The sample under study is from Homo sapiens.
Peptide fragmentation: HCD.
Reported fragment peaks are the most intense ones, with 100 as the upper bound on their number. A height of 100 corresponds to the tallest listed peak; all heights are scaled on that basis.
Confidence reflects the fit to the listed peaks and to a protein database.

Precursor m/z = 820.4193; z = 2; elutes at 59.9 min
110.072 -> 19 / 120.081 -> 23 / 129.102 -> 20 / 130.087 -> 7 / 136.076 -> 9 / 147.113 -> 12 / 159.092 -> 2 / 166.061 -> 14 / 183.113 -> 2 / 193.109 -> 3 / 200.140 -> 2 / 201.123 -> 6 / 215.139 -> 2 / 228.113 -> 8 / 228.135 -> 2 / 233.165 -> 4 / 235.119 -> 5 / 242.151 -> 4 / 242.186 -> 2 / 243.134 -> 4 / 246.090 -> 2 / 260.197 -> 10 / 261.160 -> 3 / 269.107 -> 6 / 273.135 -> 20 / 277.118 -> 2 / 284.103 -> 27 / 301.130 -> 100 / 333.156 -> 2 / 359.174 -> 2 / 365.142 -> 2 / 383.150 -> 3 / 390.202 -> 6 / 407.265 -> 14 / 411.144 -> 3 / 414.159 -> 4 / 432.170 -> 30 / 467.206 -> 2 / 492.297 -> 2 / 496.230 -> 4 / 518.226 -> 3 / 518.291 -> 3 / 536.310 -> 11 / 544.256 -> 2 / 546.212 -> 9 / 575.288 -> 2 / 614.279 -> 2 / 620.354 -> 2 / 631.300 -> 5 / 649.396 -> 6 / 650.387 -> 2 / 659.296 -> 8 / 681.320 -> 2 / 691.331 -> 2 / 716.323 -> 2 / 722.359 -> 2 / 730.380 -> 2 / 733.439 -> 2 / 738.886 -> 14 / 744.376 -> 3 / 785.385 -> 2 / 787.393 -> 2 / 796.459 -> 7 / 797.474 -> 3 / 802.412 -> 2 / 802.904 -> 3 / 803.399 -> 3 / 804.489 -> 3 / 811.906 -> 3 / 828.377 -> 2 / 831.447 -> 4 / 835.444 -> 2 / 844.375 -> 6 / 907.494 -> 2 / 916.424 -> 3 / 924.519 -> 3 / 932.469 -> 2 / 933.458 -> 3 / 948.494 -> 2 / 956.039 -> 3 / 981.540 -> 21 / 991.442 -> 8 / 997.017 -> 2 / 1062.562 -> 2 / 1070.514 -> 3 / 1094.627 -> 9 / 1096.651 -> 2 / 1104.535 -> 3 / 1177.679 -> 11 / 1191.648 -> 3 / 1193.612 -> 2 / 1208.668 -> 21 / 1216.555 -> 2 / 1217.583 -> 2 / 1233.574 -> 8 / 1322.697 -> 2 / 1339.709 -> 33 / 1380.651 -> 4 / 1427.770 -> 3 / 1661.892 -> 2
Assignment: YHMNLGQFLEFLK
Reliability: secure
Mods: none
Molecular formula: C78H114N18O19S
Precursor error: +0.7 ppm
Cleavages seen: 12 of 12
Protein match: RWD domain-containing protein 2A (RWDD2A, Q9UIY3)
Protein positions: 259-271
Residues whose order the peaks leave open: none
Fragment assignments: y1 147.113, y2 260.197, y3 407.265, y4 536.310, y5 649.396, y6 796.459, y7 924.519, y8 981.540, y9 1094.627, y10 1208.668, y11 1339.709, y12++ 738.886, b2 301.130, b3 432.170, b4 546.212, b5 659.296, b6 716.323, b7 844.375, b8 991.442, b8++ 496.230, b9 1104.535, b10 1233.574, b11 1380.651, y1-H2O 129.102, y1-NH3 130.087, y2-H2O 242.186, y7-NH3 907.494, y10-NH3 1191.648, y11-NH3 1322.697, y12-NH3++ 730.380, b3-H2O 414.159, b9-NH3++ 544.256, b10-NH3 1216.555, a2 273.135, a5 631.300, prec-NH3++ 811.906, internal NL-CO 200.140, internal LE-CO 215.139, internal NL 228.135, internal FL-CO 233.165, internal LE 243.134, internal MN 246.090, internal FL 261.160, internal HM 269.107, internal EF 277.118, internal GQF 333.156, internal MNL 359.174, internal HMN 383.150, internal FLE 390.202, Imm-H 110.072, Imm-F 120.081, Imm-Y 136.076